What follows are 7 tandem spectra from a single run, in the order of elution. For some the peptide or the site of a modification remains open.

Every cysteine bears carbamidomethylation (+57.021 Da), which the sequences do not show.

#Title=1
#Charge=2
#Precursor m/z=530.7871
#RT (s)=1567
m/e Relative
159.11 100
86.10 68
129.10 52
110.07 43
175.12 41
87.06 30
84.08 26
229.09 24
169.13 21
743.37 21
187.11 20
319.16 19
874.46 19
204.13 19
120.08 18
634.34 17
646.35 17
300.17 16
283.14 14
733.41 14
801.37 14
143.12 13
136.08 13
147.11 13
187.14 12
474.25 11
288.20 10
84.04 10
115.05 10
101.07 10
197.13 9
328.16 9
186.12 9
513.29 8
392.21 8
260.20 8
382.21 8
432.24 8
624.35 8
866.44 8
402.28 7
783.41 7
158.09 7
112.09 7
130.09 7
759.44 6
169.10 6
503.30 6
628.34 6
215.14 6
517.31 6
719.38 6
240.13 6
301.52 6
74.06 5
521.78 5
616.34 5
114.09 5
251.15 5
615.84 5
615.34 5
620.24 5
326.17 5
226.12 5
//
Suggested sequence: no reliable match
Measured neutral mass: 1059.560 Da

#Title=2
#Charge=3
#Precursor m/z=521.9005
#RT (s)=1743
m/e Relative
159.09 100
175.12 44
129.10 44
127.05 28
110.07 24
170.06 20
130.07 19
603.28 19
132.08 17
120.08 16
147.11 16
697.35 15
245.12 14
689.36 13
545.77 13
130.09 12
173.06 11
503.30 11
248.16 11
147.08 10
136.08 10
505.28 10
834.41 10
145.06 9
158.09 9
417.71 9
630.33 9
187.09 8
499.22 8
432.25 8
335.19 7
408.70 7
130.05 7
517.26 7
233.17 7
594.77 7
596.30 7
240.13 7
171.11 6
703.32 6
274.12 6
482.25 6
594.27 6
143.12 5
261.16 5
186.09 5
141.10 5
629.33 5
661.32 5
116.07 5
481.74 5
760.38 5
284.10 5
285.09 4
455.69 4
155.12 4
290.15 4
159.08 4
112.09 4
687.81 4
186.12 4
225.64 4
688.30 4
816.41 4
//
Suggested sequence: not identified
Measured neutral mass: 1562.680 Da

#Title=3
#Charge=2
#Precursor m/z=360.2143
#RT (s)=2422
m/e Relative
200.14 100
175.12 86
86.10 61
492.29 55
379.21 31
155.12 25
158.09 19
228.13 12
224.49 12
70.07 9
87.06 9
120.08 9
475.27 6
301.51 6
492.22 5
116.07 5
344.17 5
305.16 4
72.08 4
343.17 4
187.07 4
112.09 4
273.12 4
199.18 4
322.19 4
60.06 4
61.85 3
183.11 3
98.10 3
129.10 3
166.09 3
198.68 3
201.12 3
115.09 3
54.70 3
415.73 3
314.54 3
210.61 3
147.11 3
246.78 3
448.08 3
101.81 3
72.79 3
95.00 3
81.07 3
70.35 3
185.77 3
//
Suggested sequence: unassigned
Measured neutral mass: 718.414 Da

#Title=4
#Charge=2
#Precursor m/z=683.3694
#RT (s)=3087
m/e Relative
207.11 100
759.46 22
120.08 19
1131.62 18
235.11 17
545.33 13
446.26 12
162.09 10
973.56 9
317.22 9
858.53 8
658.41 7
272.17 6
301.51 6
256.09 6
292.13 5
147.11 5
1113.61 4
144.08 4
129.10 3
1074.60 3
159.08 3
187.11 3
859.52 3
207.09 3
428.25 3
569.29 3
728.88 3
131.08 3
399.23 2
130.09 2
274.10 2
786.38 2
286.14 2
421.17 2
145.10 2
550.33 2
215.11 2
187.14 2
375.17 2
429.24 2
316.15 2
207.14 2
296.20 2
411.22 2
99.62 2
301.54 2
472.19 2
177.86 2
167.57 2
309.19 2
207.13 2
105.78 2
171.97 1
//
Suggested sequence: no confident match
Measured neutral mass: 1364.724 Da

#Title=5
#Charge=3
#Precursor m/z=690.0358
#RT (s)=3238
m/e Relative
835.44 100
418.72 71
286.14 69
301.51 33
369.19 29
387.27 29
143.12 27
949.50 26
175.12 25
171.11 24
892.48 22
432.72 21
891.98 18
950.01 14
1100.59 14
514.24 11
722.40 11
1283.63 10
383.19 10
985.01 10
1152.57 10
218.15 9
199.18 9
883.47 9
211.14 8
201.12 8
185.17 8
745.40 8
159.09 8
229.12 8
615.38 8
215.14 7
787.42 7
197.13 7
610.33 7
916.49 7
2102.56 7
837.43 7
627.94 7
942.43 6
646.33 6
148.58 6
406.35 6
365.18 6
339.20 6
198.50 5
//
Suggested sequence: VADLPESEREEVVLDLVR 90%
Modifications: none | Calculated mass: 2067.0848 Da | Explained intensity: 52% | Backbone bonds with an ion: 8 of 17 | Measured neutral mass: 2067.086 Da
Fragment assignments: y1 +R (175.12); y3 +LV (387.27); y5 +LD (615.38); y12^2 (722.40); y14^2 +PE (835.44); y15^2 +L (891.98); y16^2 +D (949.50); y17^2 +A (985.01); b2 +VA (171.11); b3 +D (286.14); y15-NH3^2 (883.47); a2 (143.12); DL-CO internal (201.12); LP internal (211.14); DL internal (229.12); y15^2 M+1 (892.48)

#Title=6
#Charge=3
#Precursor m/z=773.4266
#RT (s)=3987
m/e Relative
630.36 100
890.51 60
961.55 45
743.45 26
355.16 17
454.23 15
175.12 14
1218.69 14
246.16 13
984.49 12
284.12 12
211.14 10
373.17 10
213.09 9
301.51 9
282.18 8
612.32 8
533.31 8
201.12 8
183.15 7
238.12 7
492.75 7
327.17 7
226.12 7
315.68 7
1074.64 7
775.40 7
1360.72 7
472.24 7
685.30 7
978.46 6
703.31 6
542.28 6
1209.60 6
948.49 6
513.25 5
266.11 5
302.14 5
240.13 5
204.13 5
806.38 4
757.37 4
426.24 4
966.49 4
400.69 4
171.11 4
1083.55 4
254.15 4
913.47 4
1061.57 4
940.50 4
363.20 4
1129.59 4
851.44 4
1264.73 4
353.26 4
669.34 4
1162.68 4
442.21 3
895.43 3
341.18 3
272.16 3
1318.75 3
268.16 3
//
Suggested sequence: unidentified
Measured neutral mass: 2317.258 Da

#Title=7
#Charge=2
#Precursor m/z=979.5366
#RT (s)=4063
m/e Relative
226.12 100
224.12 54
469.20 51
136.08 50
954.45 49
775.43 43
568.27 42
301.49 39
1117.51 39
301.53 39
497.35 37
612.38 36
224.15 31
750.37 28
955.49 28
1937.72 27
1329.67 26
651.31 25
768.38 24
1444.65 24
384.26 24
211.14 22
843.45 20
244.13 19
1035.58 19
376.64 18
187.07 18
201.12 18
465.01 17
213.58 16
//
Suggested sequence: no confident match
Measured neutral mass: 1957.059 Da

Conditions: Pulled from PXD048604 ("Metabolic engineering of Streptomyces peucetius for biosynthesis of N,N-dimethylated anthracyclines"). The biological source of the sample is Streptomyces peucetius subsp. caesius. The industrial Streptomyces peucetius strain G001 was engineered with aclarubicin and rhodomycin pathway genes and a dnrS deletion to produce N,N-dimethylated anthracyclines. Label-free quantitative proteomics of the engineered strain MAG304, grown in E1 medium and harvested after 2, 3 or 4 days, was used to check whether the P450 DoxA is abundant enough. Digestion: trypsin. For these measurements the instrument was Q Exactive HF and fragmentation was done by HCD.